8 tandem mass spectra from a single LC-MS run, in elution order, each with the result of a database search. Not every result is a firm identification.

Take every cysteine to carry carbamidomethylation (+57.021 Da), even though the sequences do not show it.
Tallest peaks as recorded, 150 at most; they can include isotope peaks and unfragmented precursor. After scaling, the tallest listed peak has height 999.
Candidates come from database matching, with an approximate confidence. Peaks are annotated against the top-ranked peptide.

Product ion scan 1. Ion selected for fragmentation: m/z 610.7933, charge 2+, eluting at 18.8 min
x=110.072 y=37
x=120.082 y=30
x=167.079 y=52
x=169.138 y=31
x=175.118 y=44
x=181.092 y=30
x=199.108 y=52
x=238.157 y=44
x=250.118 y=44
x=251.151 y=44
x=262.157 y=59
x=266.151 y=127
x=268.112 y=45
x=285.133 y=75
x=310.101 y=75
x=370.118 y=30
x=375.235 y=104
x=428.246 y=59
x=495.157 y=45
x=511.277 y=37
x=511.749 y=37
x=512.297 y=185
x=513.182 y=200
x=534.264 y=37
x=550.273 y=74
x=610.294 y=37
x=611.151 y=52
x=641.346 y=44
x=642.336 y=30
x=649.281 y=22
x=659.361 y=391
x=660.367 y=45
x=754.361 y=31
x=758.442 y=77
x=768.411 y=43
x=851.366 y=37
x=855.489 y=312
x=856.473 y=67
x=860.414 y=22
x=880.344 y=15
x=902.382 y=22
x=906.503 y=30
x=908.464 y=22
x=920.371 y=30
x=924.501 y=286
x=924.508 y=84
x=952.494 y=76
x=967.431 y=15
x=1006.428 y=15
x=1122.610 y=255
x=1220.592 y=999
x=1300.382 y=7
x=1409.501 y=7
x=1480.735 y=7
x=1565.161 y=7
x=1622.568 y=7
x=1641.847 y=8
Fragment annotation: 110.072 [imm H] | 120.082 [imm F] | 175.118 [y1] | 199.108 [b2] | 262.157 [y2] | 375.235 [y3] | 428.246 [y7 2+] | 511.277 [y9-H3PO4 2+] | 511.749 [y8 2+] | 512.297 [y4] | 641.346 [y5-H2O] | 642.336 [y5-NH3] | 659.361 [y5] | 660.367 [y5 isotope] | 758.442 [y6] | 855.489 [y7] | 924.508 [y8-H3PO4] | 1220.592 [precursor]
Potential peptides:
* TPS(+79.97)PVFHLSR: 0.99
Modifications: phosphorylation on S3; Stretches of unproven order: T1-P2

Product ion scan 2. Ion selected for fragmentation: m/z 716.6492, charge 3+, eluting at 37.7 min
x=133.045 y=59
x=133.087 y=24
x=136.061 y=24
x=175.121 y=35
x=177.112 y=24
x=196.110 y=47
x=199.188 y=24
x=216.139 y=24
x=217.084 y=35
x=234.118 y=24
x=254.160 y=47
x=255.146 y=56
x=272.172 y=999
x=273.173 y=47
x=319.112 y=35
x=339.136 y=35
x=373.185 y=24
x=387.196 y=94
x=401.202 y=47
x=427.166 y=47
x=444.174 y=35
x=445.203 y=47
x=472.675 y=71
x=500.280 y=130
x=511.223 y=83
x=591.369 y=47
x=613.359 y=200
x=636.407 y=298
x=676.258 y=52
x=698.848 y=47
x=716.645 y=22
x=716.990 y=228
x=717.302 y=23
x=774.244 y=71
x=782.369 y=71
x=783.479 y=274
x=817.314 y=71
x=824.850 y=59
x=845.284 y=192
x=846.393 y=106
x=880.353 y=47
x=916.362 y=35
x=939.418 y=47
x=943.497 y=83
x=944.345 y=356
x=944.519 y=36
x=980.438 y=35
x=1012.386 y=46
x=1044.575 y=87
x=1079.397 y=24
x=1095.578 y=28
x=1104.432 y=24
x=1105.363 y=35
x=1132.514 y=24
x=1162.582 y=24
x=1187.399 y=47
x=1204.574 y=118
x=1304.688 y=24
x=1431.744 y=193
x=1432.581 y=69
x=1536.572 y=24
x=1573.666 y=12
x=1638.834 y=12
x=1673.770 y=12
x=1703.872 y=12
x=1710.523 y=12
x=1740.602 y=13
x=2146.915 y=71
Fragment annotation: 175.121 [y1] | 254.160 [y2-H2O] | 255.146 [y2-NH3] | 272.172 [y2] | 273.173 [y2 isotope] | 373.185 [b3] | 387.196 [y3] | 472.675 [b8 2+] | 500.280 [y4] | 613.359 [y5] | 676.258 [b6-H3PO4] | 716.645 [precursor 3+] | 774.244 [b6] | 783.479 [y7] | 845.284 [b7] | 880.353 [b8-CH4SO] | 943.497 [y8] | 944.345 [b8] | 1187.399 [b10-H2O] | 1204.574 [y10]
Potential peptides:
* RSES(+79.97)SM(+15.99)AVCTCGLIIDPR: 0.60
* RSESS(+79.97)M(+15.99)AVCTCGLIIDPR: 0.30
* RS(+79.97)ESSM(+15.99)AVCTCGLIIDPR: 0.05

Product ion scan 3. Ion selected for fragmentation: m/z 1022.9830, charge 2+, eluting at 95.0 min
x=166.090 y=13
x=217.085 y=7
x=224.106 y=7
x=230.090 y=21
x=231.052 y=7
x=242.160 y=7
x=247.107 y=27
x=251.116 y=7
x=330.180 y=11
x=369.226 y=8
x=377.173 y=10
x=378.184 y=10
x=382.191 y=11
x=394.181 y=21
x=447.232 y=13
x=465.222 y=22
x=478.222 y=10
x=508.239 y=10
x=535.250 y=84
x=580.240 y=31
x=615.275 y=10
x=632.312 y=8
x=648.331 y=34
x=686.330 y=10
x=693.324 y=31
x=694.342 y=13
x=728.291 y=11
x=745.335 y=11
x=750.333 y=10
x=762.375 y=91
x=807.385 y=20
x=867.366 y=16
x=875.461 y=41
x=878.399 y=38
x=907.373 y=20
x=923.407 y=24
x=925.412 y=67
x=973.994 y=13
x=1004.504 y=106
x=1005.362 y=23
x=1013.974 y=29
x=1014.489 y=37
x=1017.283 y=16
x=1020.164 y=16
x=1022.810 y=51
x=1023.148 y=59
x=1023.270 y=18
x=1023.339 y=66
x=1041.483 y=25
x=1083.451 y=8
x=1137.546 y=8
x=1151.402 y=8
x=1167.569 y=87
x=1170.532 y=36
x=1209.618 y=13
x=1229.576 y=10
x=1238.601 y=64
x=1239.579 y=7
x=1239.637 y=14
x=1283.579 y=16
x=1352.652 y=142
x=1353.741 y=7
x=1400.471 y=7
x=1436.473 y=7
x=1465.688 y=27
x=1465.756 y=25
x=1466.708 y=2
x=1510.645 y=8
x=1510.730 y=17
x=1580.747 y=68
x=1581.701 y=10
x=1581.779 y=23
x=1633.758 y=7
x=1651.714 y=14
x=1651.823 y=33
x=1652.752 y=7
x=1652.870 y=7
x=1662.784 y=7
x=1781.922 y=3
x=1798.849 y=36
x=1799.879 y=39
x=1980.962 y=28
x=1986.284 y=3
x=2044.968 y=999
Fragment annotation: 247.107 [b2] | 330.180 [b3-CH4SO] | 377.173 [y3] | 394.181 [b3] | 465.222 [b4] | 478.222 [y4] | 535.250 [y5] | 580.240 [b5] | 648.331 [y6] | 693.324 [b6] | 745.335 [y7-NH3] | 762.375 [y7] | 807.385 [b7] | 875.461 [y8] | 878.399 [b8] | 1004.504 [y9] | 1013.974 [precursor-H2O 2+] | 1014.489 [precursor-NH3 2+] | 1041.483 [b9] | 1167.569 [y10] | 1170.532 [b10] | 1238.601 [y11] | 1283.579 [b11] | 1352.652 [y12] | 1465.756 [y13] | 1510.730 [b13] | 1580.747 [y14] | 1633.758 [y15-H2O] | 1651.823 [y15] | 1798.849 [y16] | 2044.968 [precursor]
Potential peptides:
* VM(+15.99)FADINAYEINLGTSDR: 0.99
Modifications: oxidation on M2; Stretches of unproven order: V1-M2, S16-R18

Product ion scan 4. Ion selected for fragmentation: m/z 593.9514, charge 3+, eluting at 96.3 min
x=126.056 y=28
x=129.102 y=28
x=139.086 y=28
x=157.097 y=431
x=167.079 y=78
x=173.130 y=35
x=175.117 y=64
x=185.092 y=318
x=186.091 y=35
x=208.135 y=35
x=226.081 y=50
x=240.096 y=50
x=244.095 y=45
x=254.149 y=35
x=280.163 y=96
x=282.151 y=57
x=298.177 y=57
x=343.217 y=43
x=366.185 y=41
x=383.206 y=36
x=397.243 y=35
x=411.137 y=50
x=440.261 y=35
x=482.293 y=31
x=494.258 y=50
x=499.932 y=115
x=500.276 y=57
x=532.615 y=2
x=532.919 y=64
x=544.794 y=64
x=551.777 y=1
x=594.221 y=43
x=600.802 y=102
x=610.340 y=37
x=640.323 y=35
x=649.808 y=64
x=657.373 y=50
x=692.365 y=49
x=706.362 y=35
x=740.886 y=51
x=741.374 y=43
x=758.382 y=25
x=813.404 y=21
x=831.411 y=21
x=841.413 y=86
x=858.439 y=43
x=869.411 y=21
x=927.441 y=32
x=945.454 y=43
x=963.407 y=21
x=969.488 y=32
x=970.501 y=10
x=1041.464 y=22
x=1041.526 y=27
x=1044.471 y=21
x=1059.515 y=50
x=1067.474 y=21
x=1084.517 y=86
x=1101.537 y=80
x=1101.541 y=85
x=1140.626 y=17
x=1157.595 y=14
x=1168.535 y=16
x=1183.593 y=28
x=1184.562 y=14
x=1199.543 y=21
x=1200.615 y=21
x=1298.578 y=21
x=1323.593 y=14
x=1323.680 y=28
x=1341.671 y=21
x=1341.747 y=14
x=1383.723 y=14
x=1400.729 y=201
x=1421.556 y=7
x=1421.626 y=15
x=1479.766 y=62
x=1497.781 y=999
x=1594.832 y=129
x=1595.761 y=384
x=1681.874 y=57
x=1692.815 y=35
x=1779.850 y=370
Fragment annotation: 157.097 [a2] | 167.079 [b2-H2O] | 175.117 [y1] | 185.092 [b2] | 226.081 [int(NE-H2O)] | 244.095 [int(NE)] | 254.149 [a3] | 282.151 [b3] | 298.177 [int(PSI)] | 397.243 [int(PSIV)] | 494.258 [y9-H3PO4 2+] | 600.802 [y11-H3PO4 2+] | 649.808 [y11 2+] | 858.439 [y8-H3PO4] | 869.411 [y7] | 1067.474 [y9-H2O] | 1101.541 [y10-H3PO4] | 1199.543 [y10] | 1200.615 [y11-H3PO4] | 1298.578 [y11] | 1400.729 [y13-H3PO4] | 1497.781 [y14-H3PO4] | 1594.832 [y15-H3PO4] | 1595.761 [y14] | 1692.815 [y15] | 1779.850 [precursor]
Potential peptides:
* SPPSIVNESSGQVS(+79.97)RR: 0.55
* SPPSIVNESS(+79.97)GQVSRR: 0.30
* SPPSIVNES(+79.97)SGQVSRR: 0.15

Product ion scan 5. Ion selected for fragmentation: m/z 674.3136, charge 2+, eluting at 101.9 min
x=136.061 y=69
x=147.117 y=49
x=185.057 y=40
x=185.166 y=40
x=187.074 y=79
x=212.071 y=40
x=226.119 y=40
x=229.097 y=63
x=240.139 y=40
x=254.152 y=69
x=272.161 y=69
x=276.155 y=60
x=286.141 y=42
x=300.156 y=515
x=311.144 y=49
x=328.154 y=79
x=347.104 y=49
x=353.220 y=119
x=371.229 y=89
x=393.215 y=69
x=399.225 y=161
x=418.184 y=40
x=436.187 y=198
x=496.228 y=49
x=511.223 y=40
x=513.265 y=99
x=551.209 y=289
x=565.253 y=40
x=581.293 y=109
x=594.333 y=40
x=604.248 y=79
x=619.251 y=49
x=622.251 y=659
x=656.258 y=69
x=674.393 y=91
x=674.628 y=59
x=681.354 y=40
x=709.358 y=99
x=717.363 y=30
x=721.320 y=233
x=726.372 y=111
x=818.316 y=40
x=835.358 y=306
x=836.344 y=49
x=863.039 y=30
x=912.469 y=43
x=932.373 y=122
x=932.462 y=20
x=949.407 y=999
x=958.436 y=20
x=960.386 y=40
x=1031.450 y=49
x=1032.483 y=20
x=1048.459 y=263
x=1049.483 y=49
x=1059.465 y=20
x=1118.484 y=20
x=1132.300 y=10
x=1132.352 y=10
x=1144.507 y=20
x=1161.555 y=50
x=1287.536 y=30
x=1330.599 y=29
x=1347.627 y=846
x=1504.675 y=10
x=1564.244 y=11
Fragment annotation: 187.074 [b2] | 272.161 [a3] | 276.155 [y2] | 286.141 [int(VAD)] | 300.156 [b3] | 347.104 [int(ADC)] | 371.229 [a4] | 399.225 [b4] | 418.184 [y7 2+] | 436.187 [y3] | 513.265 [b5] | 551.209 [y4] | 581.293 [y10 2+] | 604.248 [y5-H2O] | 622.251 [y5] | 709.358 [b7-NH3] | 721.320 [y6] | 726.372 [b7] | 835.358 [y7] | 932.373 [y8-NH3] | 949.407 [y8] | 1031.450 [y9-NH3] | 1048.459 [y9] | 1161.555 [y10] | 1347.627 [precursor]
Potential peptides:
* ADLVNNVADCEK: 0.99
Modifications: only the fixed ones; Stretches of unproven order: A1-D2, E11-K12

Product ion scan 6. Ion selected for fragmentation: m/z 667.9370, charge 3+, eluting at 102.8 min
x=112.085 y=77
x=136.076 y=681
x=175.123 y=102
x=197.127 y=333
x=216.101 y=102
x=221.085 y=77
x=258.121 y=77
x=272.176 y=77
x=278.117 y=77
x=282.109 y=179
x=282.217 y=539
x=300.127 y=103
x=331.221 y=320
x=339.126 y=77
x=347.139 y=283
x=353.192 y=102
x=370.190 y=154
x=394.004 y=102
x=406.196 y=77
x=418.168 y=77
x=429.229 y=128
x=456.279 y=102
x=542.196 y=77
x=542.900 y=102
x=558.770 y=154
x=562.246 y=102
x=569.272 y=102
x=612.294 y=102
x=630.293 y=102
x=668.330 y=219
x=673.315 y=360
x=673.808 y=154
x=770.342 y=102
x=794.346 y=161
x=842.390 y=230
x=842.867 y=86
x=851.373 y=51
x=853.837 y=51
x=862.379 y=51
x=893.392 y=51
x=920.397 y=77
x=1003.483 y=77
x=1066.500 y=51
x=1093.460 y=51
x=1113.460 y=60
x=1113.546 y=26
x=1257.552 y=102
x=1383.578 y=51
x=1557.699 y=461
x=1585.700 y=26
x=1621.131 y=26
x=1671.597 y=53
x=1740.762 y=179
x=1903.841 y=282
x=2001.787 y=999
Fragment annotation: 136.076 [imm Y] | 175.123 [y1] | 278.117 [b3] | 331.221 [y2] | 347.139 [b4-H3PO4] | 406.196 [y6 2+] | 429.229 [y3-NH3] | 630.293 [y5-H2O] | 673.315 [y11 2+] | 770.342 [y13-H2O 2+] | 794.346 [y6-NH3] | 842.390 [y15-H3PO4 2+] | 853.837 [y14-H2O 2+] | 1093.460 [b11-H3PO4] | 1557.699 [y13] | 1671.597 [b15] | 1740.762 [y16-H3PO4]
Potential peptides:
* YGGS(+79.97)PDSQGYVYSDDRR: 0.90
Modifications: phosphorylation on S4; Stretches of unproven order: Y1-G3, P5-D6, S7-V11, Y12-D15

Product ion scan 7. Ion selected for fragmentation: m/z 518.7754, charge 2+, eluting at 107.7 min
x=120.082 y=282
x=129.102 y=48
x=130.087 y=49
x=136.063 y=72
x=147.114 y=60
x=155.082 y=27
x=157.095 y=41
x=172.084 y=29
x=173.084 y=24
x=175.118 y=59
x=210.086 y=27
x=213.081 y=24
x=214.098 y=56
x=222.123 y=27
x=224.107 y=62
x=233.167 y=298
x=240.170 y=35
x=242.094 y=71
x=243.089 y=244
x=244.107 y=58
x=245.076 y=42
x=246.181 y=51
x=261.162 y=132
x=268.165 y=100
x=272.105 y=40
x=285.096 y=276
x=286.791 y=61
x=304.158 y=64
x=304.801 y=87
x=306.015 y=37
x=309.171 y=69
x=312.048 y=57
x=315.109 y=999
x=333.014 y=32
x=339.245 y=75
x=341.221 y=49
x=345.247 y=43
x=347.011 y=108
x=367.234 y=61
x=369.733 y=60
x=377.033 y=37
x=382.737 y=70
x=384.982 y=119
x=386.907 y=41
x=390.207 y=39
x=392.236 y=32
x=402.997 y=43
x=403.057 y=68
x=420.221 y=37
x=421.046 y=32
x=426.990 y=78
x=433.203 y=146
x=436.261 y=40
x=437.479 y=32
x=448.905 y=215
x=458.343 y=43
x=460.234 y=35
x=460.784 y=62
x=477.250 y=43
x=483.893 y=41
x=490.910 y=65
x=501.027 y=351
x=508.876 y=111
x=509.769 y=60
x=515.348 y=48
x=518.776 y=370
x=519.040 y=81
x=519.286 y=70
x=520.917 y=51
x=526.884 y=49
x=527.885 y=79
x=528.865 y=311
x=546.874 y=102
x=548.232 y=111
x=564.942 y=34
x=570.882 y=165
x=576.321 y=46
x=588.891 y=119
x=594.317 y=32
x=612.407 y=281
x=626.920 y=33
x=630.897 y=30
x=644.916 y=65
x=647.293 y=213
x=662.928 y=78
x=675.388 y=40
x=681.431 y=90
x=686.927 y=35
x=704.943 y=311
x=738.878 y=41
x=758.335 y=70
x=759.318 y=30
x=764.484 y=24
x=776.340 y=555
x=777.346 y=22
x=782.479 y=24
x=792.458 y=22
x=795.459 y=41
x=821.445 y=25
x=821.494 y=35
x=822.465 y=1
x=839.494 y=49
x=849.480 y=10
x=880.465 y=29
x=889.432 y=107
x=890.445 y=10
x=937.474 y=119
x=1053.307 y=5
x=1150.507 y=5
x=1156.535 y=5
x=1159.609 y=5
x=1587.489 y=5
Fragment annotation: 129.102 [a2] | 130.087 [y1-NH3] | 147.114 [y1] | 157.095 [b2] | 246.181 [y2] | 341.221 [y7-H3PO4 2+] | 345.247 [y3] | 390.207 [y7 2+] | 458.343 [y4] | 460.234 [y9-H2O 2+] | 509.769 [precursor-H2O 2+] | 515.348 [y5] | 518.776 [precursor 2+] | 594.317 [b7-H3PO4] | 612.407 [y6] | 681.431 [y7-H3PO4] | 782.479 [y8-H3PO4] | 792.458 [b9-H3PO4] | 839.494 [y9-H3PO4] | 880.465 [y8] | 937.474 [y9]
Potential peptides:
* VGTS(+79.97)PGLVVK: 0.90
Modifications: phosphorylation on S4; Stretches of unproven order: none

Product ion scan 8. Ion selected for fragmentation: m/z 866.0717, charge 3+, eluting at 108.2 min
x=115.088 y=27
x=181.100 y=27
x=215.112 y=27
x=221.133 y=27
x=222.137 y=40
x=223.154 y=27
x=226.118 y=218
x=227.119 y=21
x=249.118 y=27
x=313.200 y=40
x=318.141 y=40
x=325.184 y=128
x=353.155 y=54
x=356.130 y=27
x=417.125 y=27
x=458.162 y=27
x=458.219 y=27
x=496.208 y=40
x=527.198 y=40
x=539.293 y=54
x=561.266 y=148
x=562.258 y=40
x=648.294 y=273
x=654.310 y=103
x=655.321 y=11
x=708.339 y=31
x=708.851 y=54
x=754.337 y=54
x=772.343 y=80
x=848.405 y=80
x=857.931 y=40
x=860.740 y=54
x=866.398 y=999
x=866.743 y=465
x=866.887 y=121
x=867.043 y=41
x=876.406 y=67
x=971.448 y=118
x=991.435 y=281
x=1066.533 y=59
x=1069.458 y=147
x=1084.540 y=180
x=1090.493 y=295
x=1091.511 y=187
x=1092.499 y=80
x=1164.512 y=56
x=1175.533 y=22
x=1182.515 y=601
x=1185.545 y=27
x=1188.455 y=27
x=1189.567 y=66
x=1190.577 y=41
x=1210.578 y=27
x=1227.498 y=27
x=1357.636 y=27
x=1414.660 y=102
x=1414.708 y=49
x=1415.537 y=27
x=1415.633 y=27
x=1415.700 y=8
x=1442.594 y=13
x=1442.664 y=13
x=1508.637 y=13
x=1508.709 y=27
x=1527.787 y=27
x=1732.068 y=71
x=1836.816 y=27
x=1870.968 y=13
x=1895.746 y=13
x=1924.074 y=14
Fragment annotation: 221.133 [a2] | 226.118 [int(PQ)] | 227.119 [int(PQ) isotope] | 318.141 [b3-H3PO4] | 325.184 [int(PQV)] | 353.155 [int(SAHG)] | 561.266 [y5] | 648.294 [y6] | 654.310 [int(PQVVDD)] | 655.321 [b13-H3PO4 2+] | 876.406 [y8] | 971.448 [b10-H3PO4] | 991.435 [y9] | 1084.540 [b11-H3PO4] | 1090.493 [y10] | 1164.512 [b11-H2O] | 1182.515 [b11] | 1189.567 [y11] | 1190.577 [y11 isotope] | 1414.660 [y13] | 1527.787 [y14]
Potential peptides:
* TFS(+79.97)TSSAHGILPQVVDDISGNNEK: 0.35
* TFSTS(+79.97)SAHGILPQVVDDISGNNEK: 0.15
* T(+79.97)FSTSSAHGILPQVVDDISGNNEK: 0.15
* TFSTSS(+79.97)AHGILPQVVDDISGNNEK: 0.10

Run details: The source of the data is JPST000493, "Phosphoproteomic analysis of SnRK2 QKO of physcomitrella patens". The study looks for phosphoproteins that act downstream of SnRK2 protein kinases in abscisic acid (ABA) signalling in the moss Physcomitrella patens. Phosphoproteomes of a SnRK2 quadruple knockout mutant were measured by label-free LC-MS/MS, presumably alongside wild type. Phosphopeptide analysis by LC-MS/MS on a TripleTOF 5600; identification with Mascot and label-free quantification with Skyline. The sample: organism: Physcomitrella patens. The enzyme used for digestion was trypsin. Measurements were performed with TripleTOF 5600 as the instrument.